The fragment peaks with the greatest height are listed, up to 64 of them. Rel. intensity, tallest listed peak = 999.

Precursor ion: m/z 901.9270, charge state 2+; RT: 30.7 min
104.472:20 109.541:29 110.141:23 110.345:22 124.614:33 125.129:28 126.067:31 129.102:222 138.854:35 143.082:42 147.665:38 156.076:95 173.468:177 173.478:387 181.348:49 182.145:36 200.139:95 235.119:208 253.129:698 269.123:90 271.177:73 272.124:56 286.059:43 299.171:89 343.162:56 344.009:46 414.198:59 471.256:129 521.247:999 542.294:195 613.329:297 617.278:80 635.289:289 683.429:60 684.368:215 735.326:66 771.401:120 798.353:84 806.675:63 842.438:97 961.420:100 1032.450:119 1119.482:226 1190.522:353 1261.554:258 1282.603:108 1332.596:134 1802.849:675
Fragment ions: 156.076 y1 +H, 253.129 y2 +P, 521.247 y5 +PGN, 635.289 y6 +N, 798.353 y7 +Y, 961.420 y8 +Y, 1032.450 y9 +A, 1119.482 y10 +S, 1190.522 y11 +A, 1261.554 y12 +A, 1332.596 y13 +A, 200.139 b2 +AK, 271.177 b3 +A, 471.256 b5 +AE, 542.294 b6 +A, 613.329 b7 +A, 684.368 b8 +A, 771.401 b9 +S, 842.438 b10 +A, 1282.603 b13 +YYN, 235.119 y2-H2O, 1802.849 parent, 143.082 AA internal, 269.123 NPG internal, 272.124 AAE internal, 343.162 AAEA internal
Leading candidate: AKAAEAAASAYYNPGNPH (confident, 99%)
Error: +0.6 ppm; Cleavages seen: 13 of 17; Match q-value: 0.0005; Precursor neutral mass: 1801.839 Da; Order not shown by the fragments: A1-K2, A4-E5, P14-N16

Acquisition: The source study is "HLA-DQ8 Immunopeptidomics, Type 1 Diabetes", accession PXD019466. Sample: Homo sapiens. The peptides went into the measurement without being digested by a protease. Spectrometer: Orbitrap Fusion.